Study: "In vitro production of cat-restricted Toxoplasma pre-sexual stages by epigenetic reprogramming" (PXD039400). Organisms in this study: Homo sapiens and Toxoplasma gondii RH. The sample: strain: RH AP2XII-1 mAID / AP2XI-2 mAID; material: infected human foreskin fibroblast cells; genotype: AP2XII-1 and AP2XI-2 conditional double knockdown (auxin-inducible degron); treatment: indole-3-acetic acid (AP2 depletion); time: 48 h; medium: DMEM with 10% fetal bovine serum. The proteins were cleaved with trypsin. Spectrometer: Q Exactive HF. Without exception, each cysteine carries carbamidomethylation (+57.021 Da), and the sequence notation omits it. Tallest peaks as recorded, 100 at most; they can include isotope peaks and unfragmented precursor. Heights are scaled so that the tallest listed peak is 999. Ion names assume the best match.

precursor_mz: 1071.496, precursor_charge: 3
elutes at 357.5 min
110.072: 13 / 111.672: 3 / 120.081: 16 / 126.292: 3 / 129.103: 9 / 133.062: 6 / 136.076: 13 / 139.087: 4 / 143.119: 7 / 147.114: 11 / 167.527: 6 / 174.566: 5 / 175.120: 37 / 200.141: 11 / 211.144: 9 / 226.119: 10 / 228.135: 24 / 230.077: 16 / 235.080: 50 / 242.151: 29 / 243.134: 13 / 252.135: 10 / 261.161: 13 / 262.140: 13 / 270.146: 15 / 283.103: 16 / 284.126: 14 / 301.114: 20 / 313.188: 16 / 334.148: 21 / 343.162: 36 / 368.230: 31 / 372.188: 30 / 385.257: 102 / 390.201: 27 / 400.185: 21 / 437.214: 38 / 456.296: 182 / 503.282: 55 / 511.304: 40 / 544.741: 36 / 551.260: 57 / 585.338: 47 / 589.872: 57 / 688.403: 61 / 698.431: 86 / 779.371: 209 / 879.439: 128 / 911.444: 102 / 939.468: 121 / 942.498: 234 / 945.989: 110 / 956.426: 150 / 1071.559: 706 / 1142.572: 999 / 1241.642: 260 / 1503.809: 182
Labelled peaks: 175.12 = y1 +R, 385.26 = y3 +PL, 456.30 = y4 +A, 585.34 = y5 +E, 698.43 = y6 +L, 942.50 = y8 +DE, 1142.57 = y10 +AE, 1241.64 = y11 +V, 230.08 = b3 +GDG, 301.11 = b4 +A, 400.19 = b5 +V, 368.23 = y3-17, 779.37 = y14-17^2+, 283.10 = b4-18, 372.19 = a5, 211.14 = internal PL, 228.14 = internal GAV, 242.15 = internal VAA, 243.13 = internal EL, 343.16 = internal DGAV, 120.08 = immonium F, 136.08 = immonium Y
Peptide: GDGAVGDEEFYAEGVAAVSM[+15.9949]VAEDELEAPLR
Posterior probability: 90%
Modified residues: oxidation on M20
Calculated mass: 3211.4503 Da
Explained intensity: 54%
Bonds covered: 11 of 30
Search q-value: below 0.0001
Measured neutral mass: 3211.466 Da
Order taken from the database: G1-G3, G6-M20, A22-E23, D24-E25, P29-L30